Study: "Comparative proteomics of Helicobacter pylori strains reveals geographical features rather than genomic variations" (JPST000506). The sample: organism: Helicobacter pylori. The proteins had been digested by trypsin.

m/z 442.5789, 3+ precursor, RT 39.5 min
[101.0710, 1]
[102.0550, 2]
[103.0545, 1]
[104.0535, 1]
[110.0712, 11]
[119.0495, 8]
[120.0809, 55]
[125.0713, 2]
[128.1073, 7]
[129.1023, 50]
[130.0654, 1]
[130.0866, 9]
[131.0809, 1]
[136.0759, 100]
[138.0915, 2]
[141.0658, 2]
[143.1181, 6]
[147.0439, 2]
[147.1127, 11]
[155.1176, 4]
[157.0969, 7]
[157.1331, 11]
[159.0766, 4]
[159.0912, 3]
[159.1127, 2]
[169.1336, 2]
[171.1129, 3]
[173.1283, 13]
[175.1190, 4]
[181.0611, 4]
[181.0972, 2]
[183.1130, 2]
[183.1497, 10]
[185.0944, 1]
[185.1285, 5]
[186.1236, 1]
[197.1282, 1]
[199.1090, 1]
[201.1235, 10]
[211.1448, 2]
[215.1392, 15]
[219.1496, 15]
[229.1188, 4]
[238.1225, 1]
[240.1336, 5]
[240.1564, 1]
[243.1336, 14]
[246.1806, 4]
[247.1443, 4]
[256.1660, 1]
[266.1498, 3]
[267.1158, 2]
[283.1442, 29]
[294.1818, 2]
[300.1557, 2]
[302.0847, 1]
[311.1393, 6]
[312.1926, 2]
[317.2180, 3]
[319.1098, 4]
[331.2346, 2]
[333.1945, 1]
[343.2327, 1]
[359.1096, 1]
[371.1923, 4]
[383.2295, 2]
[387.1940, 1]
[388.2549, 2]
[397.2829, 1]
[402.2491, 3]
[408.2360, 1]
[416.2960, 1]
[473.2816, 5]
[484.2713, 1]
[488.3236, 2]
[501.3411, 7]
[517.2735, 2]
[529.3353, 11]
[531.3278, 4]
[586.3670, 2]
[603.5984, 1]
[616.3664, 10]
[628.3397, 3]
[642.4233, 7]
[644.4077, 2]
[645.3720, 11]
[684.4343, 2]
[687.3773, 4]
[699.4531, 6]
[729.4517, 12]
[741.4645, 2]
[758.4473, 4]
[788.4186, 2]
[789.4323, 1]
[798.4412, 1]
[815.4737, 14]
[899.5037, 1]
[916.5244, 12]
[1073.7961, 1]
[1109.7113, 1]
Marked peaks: 120.0809 immonium F, 129.1023 y1-H2O, 130.0866 y1-NH3, 131.0809 internal TG-CO, 136.0759 immonium Y, 141.0658 internal TG-H2O, 143.1181 internal GL-CO, 147.1127 y1, 159.0766 internal TG, 171.1129 internal GL, 173.1283 internal VT-CO, 183.1130 internal VT-H2O, 201.1235 internal VT, 219.1496 internal FV-CO, 229.1188 internal LD, 247.1443 internal FV, 283.1442 a2, 311.1393 b2, 408.2360 y7++, 416.2960 y3, 628.3397 y5-NH3, 645.3720 y5, 758.4473 y6, 798.4412 y7-NH3, 815.4737 y7, 899.5037 y8-NH3, 916.5244 y8
Candidates, best first:
  YFVTGLDNLRK (confidence 99%)
Mods: none; Formula: C61H96N16O17; Monoisotopic mass: 1324.7139 Da; Precursor mass error: +0.7 ppm; Bond coverage: 7 of 10; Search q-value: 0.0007; Species: Helicobacter pylori; Residues the ladder does not order: Y1-F2, D7-N8, L9-R10